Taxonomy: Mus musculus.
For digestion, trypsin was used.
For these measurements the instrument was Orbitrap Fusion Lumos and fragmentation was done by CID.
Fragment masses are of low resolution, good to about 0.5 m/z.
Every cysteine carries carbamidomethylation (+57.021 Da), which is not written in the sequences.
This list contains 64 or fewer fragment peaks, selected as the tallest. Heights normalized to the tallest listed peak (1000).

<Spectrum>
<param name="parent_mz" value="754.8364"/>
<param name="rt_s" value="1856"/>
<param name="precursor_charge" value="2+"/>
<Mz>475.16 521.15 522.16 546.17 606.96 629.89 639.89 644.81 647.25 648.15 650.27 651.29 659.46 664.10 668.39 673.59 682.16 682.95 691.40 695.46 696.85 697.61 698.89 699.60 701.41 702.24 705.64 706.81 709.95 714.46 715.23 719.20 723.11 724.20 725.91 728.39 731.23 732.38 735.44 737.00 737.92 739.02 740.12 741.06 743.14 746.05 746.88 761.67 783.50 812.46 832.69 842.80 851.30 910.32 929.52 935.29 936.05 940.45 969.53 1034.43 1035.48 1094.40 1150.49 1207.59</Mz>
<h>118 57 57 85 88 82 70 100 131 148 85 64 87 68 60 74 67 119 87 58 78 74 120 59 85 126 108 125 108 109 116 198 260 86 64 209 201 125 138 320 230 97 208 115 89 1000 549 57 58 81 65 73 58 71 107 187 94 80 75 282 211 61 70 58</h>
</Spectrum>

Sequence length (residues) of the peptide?
14 residues in total.

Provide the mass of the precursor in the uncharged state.
1507.658 Da, which is the difference m/z − 1.00728 multiplied by 2.

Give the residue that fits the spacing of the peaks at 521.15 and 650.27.
The peaks are 129.12 apart, matching glutamate (E) with residue mass 129.04.

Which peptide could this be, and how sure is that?
NTSGDPSSLESQMR
Certainty: 0.99

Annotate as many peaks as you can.
475.16 b5, 521.15 y4, 647.25 y12++, 650.27 y5, 728.39 b8-H2O, 746.05 p-H2O++, 1034.43 y9, 1035.48 y9 iso1

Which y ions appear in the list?
y4, y5, y9 and y12.

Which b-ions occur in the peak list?
b5.

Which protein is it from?
Isoform 2 of Nesprin-1 (Syne1, Q6ZWR6-2), residues 499 to 512 (not unique: other genes encoding it, 1).